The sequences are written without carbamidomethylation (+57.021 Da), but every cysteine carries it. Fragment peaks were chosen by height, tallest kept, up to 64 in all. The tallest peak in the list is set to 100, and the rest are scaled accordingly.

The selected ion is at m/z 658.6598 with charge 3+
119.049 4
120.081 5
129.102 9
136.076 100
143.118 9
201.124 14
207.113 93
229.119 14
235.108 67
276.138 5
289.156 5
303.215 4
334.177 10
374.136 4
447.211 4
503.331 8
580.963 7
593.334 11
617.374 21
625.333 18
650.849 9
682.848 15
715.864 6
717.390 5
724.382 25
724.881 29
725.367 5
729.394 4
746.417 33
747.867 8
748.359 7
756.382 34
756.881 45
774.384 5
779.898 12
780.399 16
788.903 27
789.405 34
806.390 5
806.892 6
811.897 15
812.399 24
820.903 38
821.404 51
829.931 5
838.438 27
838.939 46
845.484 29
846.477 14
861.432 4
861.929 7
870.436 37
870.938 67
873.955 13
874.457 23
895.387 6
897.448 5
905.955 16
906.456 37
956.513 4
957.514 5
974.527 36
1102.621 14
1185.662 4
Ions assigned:
| m/z | ion |
|---|---|
| 120.081 | imm(F) |
| 129.102 | y1-H2O |
| 136.076 | imm(Y) |
| 201.124 | internal-SL |
| 207.113 | a2 |
| 229.119 | internal-VE |
| 235.108 | b2 |
| 276.138 | internal-M[+15.9949]K |
| 303.215 | y2 |
| 334.177 | b3 |
| 503.331 | y4 |
| 593.334 | y10-CH4SO^2 |
| 617.374 | y5 |
| 625.333 | y10^2 |
| 650.849 | y11-CH4SO^2 |
| 682.848 | y11^2 |
| 724.382 | y12-CH4SO^2 |
| 724.881 | y12-CH4SO^2+i |
| 729.394 | y6-NH3 |
| 746.417 | y6 |
| 747.867 | y12-NH3^2 |
| 756.382 | y12^2 |
| 756.881 | y12^2+i |
| 788.903 | y13-CH4SO^2 |
| 789.405 | y13-CH4SO^2+i |
| 811.897 | y13-H2O^2 |
| 812.399 | y13-H2O^2+i |
| 820.903 | y13^2 |
| 821.404 | y13^2+i |
| 838.438 | y14-CH4SO^2 |
| 838.939 | y14-CH4SO^2+i |
| 845.484 | y7 |
| 861.432 | y14-H2O^2 |
| 861.929 | y14-NH3^2 |
| 870.436 | y14^2 |
| 870.938 | y14^2+i |
| 873.955 | y15-CH4SO^2 |
| 874.457 | y15-CH4SO^2+i |
| 897.448 | y15-NH3^2 |
| 905.955 | y15^2 |
| 956.513 | y8-H2O |
| 957.514 | y8-H2O+i |
| 974.527 | y8 |
| 1102.621 | y9 |
| 1185.662 | y10-CH4SO |
Sequence: YAVEFDM[+15.9949]KEVENSLRK
Match confidence: 0.99
Calculated monoisotopic mass: 1972.9564 Da | Intensity explained: 87% | Bond coverage: 13 of 15 | Source protein: ATP-dependent zinc metalloprotease FTSH 12 (KIW84_044279, A0A9D4XHG0) | Residues: 299-314 | Organism: Pisum sativum | Order not fixed by the main ion series: S13-L14, R15-K16

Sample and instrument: Material from Lathyrus oleraceus was analysed. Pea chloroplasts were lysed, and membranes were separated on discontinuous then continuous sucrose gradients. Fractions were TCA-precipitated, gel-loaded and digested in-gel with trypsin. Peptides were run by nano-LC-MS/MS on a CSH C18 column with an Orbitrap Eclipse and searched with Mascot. Sample details: material: chloroplast membrane fraction; extract: sucrose gradient membrane fraction, in-gel tryptic digest. Proteins were proteolysed with trypsin. Data were collected on Orbitrap Eclipse.